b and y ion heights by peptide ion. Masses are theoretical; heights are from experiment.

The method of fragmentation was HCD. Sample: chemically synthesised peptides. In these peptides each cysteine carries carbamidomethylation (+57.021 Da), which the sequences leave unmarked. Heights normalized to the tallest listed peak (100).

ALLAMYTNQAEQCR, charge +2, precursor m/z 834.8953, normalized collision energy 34
[
productMz = 175.119 intensity = 43 id = y1
productMz = 185.128 intensity = 58 id = b2
productMz = 298.213 intensity = 56 id = b3
productMz = 335.150 intensity = 8 id = y2
productMz = 369.250 intensity = 23 id = b4
productMz = 463.208 intensity = 16 id = y3
productMz = 592.251 intensity = 17 id = y4
productMz = 663.288 intensity = 28 id = y5
productMz = 663.353 intensity = 12 id = b6
productMz = 791.346 intensity = 12 id = y6
productMz = 905.389 intensity = 43 id = y7
productMz = 1006.437 intensity = 82 id = y8
productMz = 1169.500 intensity = 100 id = y9
productMz = 1300.541 intensity = 49 id = y10
productMz = 1371.578 intensity = 50 id = y11
productMz = 1484.662 intensity = 6 id = y12
]

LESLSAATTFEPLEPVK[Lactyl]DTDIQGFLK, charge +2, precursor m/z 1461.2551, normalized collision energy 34
[
productMz = 243.134 intensity = 30 id = b2
productMz = 330.166 intensity = 31 id = b3
productMz = 407.265 intensity = 13 id = y3
productMz = 464.287 intensity = 27 id = y4
productMz = 592.345 intensity = 37 id = y5
productMz = 705.429 intensity = 51 id = y6
productMz = 820.456 intensity = 15 id = y7
productMz = 921.504 intensity = 48 id = y8
productMz = 1036.531 intensity = 49 id = y9
productMz = 1236.647 intensity = 26 id = y10
productMz = 1432.768 intensity = 100 id = y12
productMz = 1561.811 intensity = 12 id = y13
productMz = 1771.948 intensity = 69 id = y15
productMz = 1900.990 intensity = 9 id = y16
]

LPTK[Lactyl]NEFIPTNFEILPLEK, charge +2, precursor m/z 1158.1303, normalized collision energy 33
[
productMz = 147.113 intensity = 5 id = y1
productMz = 211.144 intensity = 18 id = b2
productMz = 276.155 intensity = 17 id = y2
productMz = 312.192 intensity = 6 id = b3
productMz = 389.239 intensity = 6 id = y3
productMz = 486.292 intensity = 100 id = y4
productMz = 512.308 intensity = 9 id = b4
productMz = 599.376 intensity = 27 id = y5
productMz = 626.351 intensity = 9 id = b5
productMz = 712.460 intensity = 6 id = y6
productMz = 737.882 intensity = 7 id = b12(2+)
productMz = 755.393 intensity = 17 id = b6
productMz = 841.503 intensity = 5 id = y7
productMz = 902.462 intensity = 30 id = b7
productMz = 988.571 intensity = 8 id = y8
productMz = 1015.546 intensity = 36 id = b8
productMz = 1101.588 intensity = 2 id = y18(2+)
productMz = 1102.614 intensity = 3 id = y9
productMz = 1203.662 intensity = 3 id = y10
productMz = 1213.646 intensity = 4 id = b10
productMz = 1300.715 intensity = 69 id = y11
productMz = 1327.689 intensity = 3 id = b11
productMz = 1413.799 intensity = 9 id = y12
productMz = 1560.867 intensity = 7 id = y13
productMz = 1603.800 intensity = 3 id = b13
productMz = 1689.910 intensity = 5 id = y14
productMz = 1803.953 intensity = 4 id = y15
]

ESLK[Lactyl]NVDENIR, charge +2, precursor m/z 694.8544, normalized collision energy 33
[
productMz = 175.119 intensity = 37 id = y1
productMz = 217.082 intensity = 11 id = b2
productMz = 288.203 intensity = 25 id = y2
productMz = 330.166 intensity = 7 id = b3
productMz = 402.246 intensity = 9 id = y3
productMz = 530.275 intensity = 8 id = y8(2+)
productMz = 530.282 intensity = 8 id = b4
productMz = 531.289 intensity = 23 id = y4
productMz = 646.315 intensity = 46 id = y5
productMz = 745.384 intensity = 32 id = y6
productMz = 859.427 intensity = 100 id = y7
productMz = 1059.543 intensity = 43 id = y8
productMz = 1172.627 intensity = 7 id = y9
]